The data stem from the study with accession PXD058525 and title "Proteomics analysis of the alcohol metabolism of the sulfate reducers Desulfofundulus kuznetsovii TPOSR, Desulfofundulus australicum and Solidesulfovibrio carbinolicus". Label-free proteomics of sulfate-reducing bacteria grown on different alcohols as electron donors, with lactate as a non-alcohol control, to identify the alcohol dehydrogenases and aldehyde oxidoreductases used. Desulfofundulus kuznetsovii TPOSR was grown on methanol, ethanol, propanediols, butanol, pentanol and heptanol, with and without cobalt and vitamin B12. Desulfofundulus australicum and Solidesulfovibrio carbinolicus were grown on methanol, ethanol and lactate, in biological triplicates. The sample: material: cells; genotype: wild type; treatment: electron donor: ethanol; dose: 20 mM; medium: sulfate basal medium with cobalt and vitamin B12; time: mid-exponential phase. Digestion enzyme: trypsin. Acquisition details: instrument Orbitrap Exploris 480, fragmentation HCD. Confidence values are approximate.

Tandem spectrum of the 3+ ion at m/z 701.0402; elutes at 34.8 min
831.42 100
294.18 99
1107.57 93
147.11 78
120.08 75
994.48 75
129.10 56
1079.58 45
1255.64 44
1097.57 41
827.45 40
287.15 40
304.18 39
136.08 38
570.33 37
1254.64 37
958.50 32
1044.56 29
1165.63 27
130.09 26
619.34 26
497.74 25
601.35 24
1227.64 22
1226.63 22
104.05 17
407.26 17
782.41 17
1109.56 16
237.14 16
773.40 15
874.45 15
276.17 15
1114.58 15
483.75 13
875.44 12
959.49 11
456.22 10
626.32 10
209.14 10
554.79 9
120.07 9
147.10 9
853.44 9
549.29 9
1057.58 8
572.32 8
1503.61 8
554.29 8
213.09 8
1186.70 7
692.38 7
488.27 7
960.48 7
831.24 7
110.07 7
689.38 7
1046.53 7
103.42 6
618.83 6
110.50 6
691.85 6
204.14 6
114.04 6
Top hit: RSMILPEMVGLTFAVHN[Deamidated]GK
Est. probability: 95%
Other contenders: none
Theoretical neutral mass: 2100.0860 Da; Bond coverage: 12 of 18; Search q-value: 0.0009; Protein match: Small ribosomal subunit protein uS19 (rpsS, A0A4P6I3I0); Protein positions: 37-55; Neutral mass: 2100.099 Da
Fragment ions: {"y1": 147.11, "Imm-F": 120.08, "y1-H2O": 129.10, "b10-NH3": 1097.57, "b7": 827.45, "y10": 1044.56, "y1-NH3": 130.09, "b5": 601.35, "b11": 1227.64, "Imm-M": 104.05, "y7": 773.40, "y8": 874.45, "b10": 1114.58, "y4": 456.22, "y6": 626.32, "y11++": 572.32, "b4": 488.27, "Imm-H": 110.07, "y2": 204.14}